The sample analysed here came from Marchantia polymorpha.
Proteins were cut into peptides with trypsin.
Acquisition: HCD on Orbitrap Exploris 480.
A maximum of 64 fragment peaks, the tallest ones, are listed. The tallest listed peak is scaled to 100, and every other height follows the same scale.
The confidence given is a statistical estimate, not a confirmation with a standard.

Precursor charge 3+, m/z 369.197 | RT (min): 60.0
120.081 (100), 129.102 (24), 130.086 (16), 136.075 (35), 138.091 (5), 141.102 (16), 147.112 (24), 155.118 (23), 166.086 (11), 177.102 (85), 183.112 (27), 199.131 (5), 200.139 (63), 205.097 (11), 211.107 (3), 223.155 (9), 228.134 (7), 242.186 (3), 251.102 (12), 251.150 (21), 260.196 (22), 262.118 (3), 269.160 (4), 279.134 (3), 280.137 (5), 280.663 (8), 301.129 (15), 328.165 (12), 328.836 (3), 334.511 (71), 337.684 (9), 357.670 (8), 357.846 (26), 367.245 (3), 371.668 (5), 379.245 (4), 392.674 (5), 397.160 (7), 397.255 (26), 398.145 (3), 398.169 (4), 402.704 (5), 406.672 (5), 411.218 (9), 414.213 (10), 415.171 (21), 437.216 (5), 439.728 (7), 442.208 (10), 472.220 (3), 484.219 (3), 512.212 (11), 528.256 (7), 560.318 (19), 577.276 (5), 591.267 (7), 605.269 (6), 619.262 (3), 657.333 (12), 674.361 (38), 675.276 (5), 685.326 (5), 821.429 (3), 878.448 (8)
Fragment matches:
| m/z | ion |
|---|---|
| 147.11 | y1+ |
| 260.20 | y2+ |
| 397.26 | y3+ |
| 199.13 | y3++ |
| 560.32 | y4+ |
| 280.66 | y4++ |
| 674.36 | y5+ |
| 337.68 | y5++ |
| 821.43 | y6+ |
| 411.22 | y6++ |
| 878.45 | y7+ |
| 439.73 | y7++ |
| 228.13 | b2+ |
| 129.10 | y1-H2O+ |
| 130.09 | y1-NH3+ |
| 242.19 | y2-H2O+ |
| 379.25 | y3-H2O+ |
| 657.33 | y5-NH3+ |
| 402.70 | y6-NH3++ |
| 211.11 | b2-NH3+ |
| 414.21 | b4-H2O+ |
| 528.26 | b5-H2O+ |
| 200.14 | a2+ |
| 177.10 | int(GF-CO) |
| 205.10 | int(GF) |
| 223.16 | int(HL-CO) |
| 251.15 | int(HL) |
| 262.12 | int(FN) |
| 301.13 | int(YH) |
| 415.17 | int(NYH) |
| 120.08 | immonium F |
| 136.08 | immonium Y |
Possible identities: {"NLGFNYHLK": "confident"}
Mods: none
Formula: C52H76N14O13
Monoisotopic mass: 1104.5716 Da
Share of listed intensity explained: 66%
Bond coverage: 7 of 8
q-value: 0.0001
Stretches of unproven order: N1-L2